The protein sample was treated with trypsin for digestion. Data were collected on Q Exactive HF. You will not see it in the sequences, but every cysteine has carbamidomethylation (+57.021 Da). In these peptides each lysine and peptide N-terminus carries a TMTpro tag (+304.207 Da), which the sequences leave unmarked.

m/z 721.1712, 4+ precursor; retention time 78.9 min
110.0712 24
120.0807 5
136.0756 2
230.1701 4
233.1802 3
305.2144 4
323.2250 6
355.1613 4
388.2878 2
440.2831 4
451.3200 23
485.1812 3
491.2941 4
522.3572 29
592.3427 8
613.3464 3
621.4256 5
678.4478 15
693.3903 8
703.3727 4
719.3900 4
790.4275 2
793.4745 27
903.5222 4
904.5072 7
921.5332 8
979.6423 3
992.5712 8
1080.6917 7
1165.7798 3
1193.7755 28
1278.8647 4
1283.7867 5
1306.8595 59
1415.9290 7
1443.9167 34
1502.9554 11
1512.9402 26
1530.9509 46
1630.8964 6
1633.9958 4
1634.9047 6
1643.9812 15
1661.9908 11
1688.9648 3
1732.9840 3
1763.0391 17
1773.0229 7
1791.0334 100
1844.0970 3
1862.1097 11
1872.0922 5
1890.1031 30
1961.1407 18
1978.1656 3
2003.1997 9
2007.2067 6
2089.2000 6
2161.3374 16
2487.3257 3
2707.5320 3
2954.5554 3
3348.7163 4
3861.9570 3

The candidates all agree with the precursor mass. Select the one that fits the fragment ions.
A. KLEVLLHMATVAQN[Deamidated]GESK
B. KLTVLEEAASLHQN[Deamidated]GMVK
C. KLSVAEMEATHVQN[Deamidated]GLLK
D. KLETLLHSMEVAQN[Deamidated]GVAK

Candidate D: KLETLLHSMEVAQN[Deamidated]GVAK.

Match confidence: 0.99
What each peak is:
mz,ion
1791.0334,b10
1306.8595,b6
1530.9509,b8
1443.9167,b7
1890.1031,b11
522.3572,y2
1193.7755,b5
793.4745,y5
1512.9402,b8-H2O
110.0712,Imm-H
451.3200,y1
1961.1407,b12
1763.0391,a10
678.4478,y4
1643.9812,b9-H2O
1502.9554,a8
1661.9908,b9
1862.1097,a11
921.5332,y6
992.5712,y7
1080.6917,b4
1773.0229,b10-H2O
904.5072,y6-NH3
1415.9290,a7
2089.2000,b13
1872.0922,b11-H2O
621.4256,y3
305.2144,intact tag
1633.9958,a9
1278.8647,a6
1165.7798,a5
979.6423,b3
485.1812,internal-HSME